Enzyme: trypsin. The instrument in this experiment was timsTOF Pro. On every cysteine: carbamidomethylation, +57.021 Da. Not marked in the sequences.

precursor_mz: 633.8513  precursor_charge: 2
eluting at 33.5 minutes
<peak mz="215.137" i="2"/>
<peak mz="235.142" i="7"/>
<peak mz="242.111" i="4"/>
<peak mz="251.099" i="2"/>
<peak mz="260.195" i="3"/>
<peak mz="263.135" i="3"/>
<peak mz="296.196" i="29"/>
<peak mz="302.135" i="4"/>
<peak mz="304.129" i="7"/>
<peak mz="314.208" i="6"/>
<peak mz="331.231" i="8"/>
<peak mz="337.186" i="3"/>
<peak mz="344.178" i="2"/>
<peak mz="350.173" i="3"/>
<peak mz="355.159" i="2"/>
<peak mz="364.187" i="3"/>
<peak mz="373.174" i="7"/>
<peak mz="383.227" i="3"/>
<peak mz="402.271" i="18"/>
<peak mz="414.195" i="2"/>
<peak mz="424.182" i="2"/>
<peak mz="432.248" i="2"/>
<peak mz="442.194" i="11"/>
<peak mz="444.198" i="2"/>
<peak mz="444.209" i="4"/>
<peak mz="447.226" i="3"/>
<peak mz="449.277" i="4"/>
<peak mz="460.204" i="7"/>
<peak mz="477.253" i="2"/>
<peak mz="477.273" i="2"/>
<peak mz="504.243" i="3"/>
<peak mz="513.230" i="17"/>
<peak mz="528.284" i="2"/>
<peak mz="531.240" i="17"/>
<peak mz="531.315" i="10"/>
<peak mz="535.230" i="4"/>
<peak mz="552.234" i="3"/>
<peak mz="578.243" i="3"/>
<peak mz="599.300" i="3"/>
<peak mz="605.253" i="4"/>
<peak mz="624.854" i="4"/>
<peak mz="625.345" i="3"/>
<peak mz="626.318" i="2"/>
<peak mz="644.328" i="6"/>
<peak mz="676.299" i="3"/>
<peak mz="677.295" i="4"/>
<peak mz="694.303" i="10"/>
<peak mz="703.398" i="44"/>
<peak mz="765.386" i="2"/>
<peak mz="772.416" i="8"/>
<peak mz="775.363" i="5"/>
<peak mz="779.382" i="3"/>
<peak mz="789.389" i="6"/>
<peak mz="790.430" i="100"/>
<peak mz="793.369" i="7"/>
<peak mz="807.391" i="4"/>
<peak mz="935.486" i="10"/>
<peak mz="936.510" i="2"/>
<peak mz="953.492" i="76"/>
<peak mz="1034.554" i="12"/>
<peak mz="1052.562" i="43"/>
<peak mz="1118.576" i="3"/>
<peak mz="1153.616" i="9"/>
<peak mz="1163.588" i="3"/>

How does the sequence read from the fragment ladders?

Precursor at m/z 633.8513 and 2+, hence neutral mass 1265.688 Da.

y ions read from the C-terminal end; the starting point is water plus a proton (19.018):
y2 260.195: +241.177 = a gap that may be K + L/I (this step gives no order)
y3 331.231: +71.036 = A
y4 402.271: +71.040 = A
y5 531.315: +129.044 = E
y7 703.398: +172.083 = a gap that may be A + T (this step gives no order)
y8 790.430: +87.032 = S
y9 953.492: +163.062 = Y
y10 1052.562: +99.070 = V
y11 1153.616: +101.054 = T
Between the last y ion and the whole peptide (MH+): 113.08 = L/I

b-ion ladder, read starting at the N-terminus, from a single proton (1.007):
b2 215.137: +214.130 = a gap that may be L/I + T (this step gives no order)
b3 314.208: +99.071 = V
b4 477.273: +163.065 = Y

Partial sequence: LTVYS{172.083}EAA{241.177}. Mass does not tell L from I, so L stands for either.

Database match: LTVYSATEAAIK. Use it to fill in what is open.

AT accounts for the 172.083 gap (calc. 172.085).
IK accounts for the 241.177 gap (calc. 241.179).
Peptide mass: 1265.687 Da (calculated).

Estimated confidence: 99%
Annotated peaks: y8 = 790.430, y9 = 953.492, y7 = 703.398, y10 = 1052.562, b3-18 = 296.196, y4 = 402.271, y10-18 = 1034.554, y9-18 = 935.486, y5 = 531.315, y11 = 1153.616, y8-18 = 772.416, y3 = 331.231, internal ATEA = 373.174, b3 = 314.208, precursor-18^2 = 624.854, a4 = 449.277, internal ATE = 302.135, internal VYS = 350.173, precursor-17^2 = 625.345, internal TVY = 364.187, y2 = 260.195, y9^2 = 477.253, b2 = 215.137, b4 = 477.273